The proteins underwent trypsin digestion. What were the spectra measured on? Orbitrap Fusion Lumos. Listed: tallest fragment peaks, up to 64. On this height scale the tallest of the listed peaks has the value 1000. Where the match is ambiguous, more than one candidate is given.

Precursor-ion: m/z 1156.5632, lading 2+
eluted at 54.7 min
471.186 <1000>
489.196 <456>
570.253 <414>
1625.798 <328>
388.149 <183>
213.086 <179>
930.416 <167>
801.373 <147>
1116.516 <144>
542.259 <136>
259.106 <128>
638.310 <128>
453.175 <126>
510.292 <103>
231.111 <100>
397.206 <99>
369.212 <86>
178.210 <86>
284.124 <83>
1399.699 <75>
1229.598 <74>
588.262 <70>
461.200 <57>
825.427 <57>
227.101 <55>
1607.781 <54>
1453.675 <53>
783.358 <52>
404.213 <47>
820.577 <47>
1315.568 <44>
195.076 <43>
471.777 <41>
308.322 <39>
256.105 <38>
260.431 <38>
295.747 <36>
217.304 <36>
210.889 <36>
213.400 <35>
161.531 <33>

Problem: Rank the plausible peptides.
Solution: (-17.03)-QFETVVPEGLLSVEYSFQEK
Probability correct: 99%

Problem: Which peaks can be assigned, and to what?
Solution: 227.101 = internal-PE, 231.111 = a2, 259.106 = b2, 284.124 = internal-PEG, 388.149 = b3, 397.206 = internal-PEGL, 404.213 = y3, 461.200 = a4, 471.186 = b4-H2O, 489.196 = b4, 510.292 = internal-PEGLL, 570.253 = b5-H2O, 588.262 = b5, 638.310 = y5, 783.358 = y6-H2O, 801.373 = y6, 930.416 = y7, 1116.516 = y9, 1229.598 = y10, 1399.699 = y12, 1607.781 = y14-H2O, 1625.798 = y14